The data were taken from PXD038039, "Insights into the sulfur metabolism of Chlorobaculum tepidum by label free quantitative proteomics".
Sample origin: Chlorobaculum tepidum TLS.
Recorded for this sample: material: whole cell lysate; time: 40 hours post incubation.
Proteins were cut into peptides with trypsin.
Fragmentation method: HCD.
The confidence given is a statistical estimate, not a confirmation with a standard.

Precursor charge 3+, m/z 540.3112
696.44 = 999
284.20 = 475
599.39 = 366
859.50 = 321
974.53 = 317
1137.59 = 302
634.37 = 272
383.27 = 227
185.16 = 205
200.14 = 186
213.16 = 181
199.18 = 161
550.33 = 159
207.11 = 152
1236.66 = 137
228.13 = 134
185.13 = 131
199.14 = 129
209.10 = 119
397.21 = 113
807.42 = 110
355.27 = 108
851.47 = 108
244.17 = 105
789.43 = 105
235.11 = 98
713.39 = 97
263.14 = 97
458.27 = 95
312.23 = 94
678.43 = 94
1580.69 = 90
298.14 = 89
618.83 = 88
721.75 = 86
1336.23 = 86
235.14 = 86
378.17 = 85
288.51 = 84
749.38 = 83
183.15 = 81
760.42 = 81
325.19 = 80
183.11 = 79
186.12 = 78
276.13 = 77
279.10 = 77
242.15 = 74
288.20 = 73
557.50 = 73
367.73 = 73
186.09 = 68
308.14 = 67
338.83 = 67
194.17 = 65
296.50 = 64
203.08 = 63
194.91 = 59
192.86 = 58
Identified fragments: y6 = 599.39, y7 = 696.44, y8 = 859.50, y9 = 974.53, y10 = 1137.59, y11 = 1236.66, y11++ = 618.83, b3 = 284.20, b4 = 383.27, b7 = 760.42, a4 = 355.27, int. GLG = 228.13, int. LVV = 312.23, int. PGLG = 325.19, int. VYD = 378.17, int. PPGLGK = 550.33
Suggested sequence: VALVVYDYPPGLGKK - high, 98%
Molecular formula: C78H123N17O20 | Theoretical neutral mass: 1617.9130 Da | Intensity explained: 48% | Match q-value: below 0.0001 | Protein: magnesium chelatase (bchH-3, H2VFJ9) | Organism: Chlorobaculum tepidum | Order taken from the database: V1-L3, P10-K15